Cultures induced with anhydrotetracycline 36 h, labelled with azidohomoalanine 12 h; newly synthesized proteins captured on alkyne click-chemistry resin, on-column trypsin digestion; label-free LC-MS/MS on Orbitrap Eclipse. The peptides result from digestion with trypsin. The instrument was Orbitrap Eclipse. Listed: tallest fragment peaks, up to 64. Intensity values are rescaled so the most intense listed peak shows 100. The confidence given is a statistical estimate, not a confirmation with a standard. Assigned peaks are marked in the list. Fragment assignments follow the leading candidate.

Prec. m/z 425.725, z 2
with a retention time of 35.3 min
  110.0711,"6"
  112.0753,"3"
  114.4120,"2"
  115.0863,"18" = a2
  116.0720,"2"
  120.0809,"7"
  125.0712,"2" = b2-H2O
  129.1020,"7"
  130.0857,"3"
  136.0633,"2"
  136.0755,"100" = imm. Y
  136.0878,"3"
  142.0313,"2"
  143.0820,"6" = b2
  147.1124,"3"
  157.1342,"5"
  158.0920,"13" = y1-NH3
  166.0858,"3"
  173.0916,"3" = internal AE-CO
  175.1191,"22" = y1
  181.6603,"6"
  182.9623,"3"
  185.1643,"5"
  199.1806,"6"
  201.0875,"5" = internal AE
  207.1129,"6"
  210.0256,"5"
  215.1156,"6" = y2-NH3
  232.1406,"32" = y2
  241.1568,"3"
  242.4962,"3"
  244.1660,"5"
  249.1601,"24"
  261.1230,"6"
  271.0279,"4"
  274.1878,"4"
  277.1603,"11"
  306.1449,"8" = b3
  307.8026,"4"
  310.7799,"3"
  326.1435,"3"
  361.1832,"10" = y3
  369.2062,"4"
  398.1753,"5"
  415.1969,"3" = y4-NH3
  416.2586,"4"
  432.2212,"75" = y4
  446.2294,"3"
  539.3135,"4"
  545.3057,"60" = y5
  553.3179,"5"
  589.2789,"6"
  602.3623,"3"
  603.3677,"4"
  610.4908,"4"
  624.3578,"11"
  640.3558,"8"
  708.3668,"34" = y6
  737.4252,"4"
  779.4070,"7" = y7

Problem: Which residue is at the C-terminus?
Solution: Residue: arginine (R).

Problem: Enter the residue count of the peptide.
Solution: 8 residues.

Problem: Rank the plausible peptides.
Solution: AAYLAEGR, probability 99%